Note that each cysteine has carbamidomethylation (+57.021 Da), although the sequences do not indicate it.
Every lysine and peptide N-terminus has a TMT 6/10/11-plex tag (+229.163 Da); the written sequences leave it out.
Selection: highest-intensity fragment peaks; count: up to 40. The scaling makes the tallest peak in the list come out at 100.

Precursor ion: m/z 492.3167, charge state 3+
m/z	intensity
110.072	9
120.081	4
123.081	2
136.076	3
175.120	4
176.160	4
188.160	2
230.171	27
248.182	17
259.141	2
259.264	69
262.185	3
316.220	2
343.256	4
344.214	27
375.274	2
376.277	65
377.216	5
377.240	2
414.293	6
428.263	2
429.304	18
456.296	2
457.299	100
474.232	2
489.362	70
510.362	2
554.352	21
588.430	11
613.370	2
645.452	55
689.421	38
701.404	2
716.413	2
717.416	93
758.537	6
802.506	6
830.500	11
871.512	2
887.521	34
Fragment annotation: 136.076 (Y immonium) | 230.171 (intact tag) | 316.220 (a1) | 344.214 (b1) | 376.277 (y1) | 429.304 (a2) | 457.299 (b2) | 489.362 (y2) | 554.352 (b3) | 588.430 (y3) | 645.452 (y4) | 689.421 (a4) | 717.416 (b4) | 758.537 (y5) | 802.506 (a5) | 830.500 (b5) | 887.521 (b6)
Top hit: NLPYIGVLK, confident, 99%
Molecular formula: C65[13C]8H121N13[15N]2O16
Bonds covered: 8 of 8
From protein: Hypoxanthine-guanine phosphoribosyltransferase (hprT, P37472)
Measured neutral mass: 1473.928 Da

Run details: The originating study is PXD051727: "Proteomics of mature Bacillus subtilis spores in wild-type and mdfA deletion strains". The sample originates from Bacillus subtilis PY79. The sample: strain: PY79; material: mature spores; extract: high pH reversed-phase peptide fraction; fraction: 7. Digestion of the proteins employed trypsin. MS instrument: Orbitrap Fusion.